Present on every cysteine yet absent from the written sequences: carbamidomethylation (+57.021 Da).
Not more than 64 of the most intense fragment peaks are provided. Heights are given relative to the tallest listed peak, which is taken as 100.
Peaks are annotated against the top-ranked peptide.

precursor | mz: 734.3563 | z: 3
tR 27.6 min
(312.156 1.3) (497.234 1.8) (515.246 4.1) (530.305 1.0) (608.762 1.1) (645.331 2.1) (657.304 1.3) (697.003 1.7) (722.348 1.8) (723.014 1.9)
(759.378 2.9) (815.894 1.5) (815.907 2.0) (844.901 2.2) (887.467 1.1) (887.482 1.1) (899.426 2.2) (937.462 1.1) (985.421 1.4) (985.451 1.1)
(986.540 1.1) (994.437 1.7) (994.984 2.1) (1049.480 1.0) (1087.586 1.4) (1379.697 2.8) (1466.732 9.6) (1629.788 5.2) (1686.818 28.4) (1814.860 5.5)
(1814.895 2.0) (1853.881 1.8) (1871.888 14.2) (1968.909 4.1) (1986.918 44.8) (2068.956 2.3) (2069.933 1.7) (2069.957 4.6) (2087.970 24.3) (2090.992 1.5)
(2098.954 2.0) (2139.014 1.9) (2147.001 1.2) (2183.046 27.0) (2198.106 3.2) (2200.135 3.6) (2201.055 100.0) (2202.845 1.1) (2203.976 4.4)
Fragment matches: 530.305 = y5; 645.331 = y6; 759.378 = y7; 887.467 = y8; 986.540 = y9; 1087.586 = y10; 1379.697 = y12; 1466.732 = y13; 1629.788 = y14; 1686.818 = y15; 1814.860 = y16; 1871.888 = y17; 1986.918 = y18; 2087.970 = y19; 515.246 = b5; 985.421 = b9; 899.426 = y16-NH3++; 1853.881 = y17-H2O; 1968.909 = y18-H2O; 985.451 = y18-NH3++; 2069.957 = y19-H2O; 312.156 = b3-H2O; 497.234 = b5-H2O; 2201.055 = precursor
ID: LTDGQGYSYETVKNDQAGVR
Confidence in the match: 0.99
Intensity explained: 79%
Backbone bonds with an ion: 15 of 19
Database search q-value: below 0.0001
Order not fixed by the main ion series: Q16-R20

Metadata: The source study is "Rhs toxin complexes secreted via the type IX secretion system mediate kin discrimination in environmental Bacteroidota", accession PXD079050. The sample was sourced from Chryseobacterium nematophagum. Experimental condition: material: culture supernatant (secreted proteins); genotype: wild type; time: overnight culture; extract: TCA precipitation. Cleaved with trypsin. The measurements were made on timsTOF HT.